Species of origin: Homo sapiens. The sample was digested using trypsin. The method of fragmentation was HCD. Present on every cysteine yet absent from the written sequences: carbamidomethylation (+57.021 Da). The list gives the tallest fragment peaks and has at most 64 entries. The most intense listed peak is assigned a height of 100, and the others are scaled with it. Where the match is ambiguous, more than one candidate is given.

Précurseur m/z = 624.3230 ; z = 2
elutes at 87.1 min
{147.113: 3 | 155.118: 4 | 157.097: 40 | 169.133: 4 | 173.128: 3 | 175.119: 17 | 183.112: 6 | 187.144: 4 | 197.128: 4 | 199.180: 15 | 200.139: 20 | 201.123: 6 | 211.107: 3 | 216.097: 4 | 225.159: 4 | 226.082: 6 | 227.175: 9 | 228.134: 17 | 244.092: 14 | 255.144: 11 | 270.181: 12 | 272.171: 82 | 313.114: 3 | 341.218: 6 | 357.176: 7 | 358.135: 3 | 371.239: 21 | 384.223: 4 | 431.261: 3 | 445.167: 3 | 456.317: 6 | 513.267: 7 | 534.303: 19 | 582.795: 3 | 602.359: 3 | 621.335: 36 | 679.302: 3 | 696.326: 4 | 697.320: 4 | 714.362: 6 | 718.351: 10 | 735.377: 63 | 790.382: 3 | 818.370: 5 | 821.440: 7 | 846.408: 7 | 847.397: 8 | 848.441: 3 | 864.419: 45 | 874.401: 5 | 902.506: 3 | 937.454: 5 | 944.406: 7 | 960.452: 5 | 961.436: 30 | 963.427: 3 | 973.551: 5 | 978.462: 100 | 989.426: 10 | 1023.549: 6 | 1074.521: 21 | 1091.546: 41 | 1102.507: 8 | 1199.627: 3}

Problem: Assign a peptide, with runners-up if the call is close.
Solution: (carb)-LLNENSYVPR (very high, 99%)

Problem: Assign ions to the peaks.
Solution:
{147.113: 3 none | 155.118: 4 none | 157.097: 40 b1 | 169.133: 4 internal-VP-CO | 173.128: 3 none | 175.119: 17 y1 | 183.112: 6 none | 187.144: 4 none | 197.128: 4 internal-VP | 199.180: 15 none | 200.139: 20 internal-LN-CO | 201.123: 6 none | 211.107: 3 none | 216.097: 4 internal-NE-CO | 225.159: 4 none | 226.082: 6 internal-NE-H2O | 227.175: 9 none | 228.134: 17 internal-LN | 244.092: 14 internal-NE | 255.144: 11 y2-NH3 | 270.181: 12 b2 | 272.171: 82 y2 | 313.114: 3 none | 341.218: 6 none | 357.176: 7 internal-LNE | 358.135: 3 internal-NEN | 371.239: 21 y3 | 384.223: 4 b3 | 431.261: 3 none | 445.167: 3 internal-NENS | 456.317: 6 none | 513.267: 7 b4 | 534.303: 19 y4 | 582.795: 3 none | 602.359: 3 none | 621.335: 36 y5 | 679.302: 3 none | 696.326: 4 b6-H2O | 697.320: 4 b6-NH3 | 714.362: 6 none | 718.351: 10 y6-NH3 | 735.377: 63 y6 | 790.382: 3 none | 818.370: 5 none | 821.440: 7 none | 846.408: 7 y7-H2O | 847.397: 8 y7-NH3 | 848.441: 3 none | 864.419: 45 y7 | 874.401: 5 none | 902.506: 3 none | 937.454: 5 none | 944.406: 7 none | 960.452: 5 y8-H2O | 961.436: 30 y8-NH3 | 963.427: 3 none | 973.551: 5 none | 978.462: 100 y8 | 989.426: 10 none | 1023.549: 6 none | 1074.521: 21 y9-NH3 | 1091.546: 41 y9 | 1102.507: 8 none | 1199.627: 3 none}

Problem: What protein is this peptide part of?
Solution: Transferrin receptor protein 1 (TFRC, P02786), residues 146 to 155.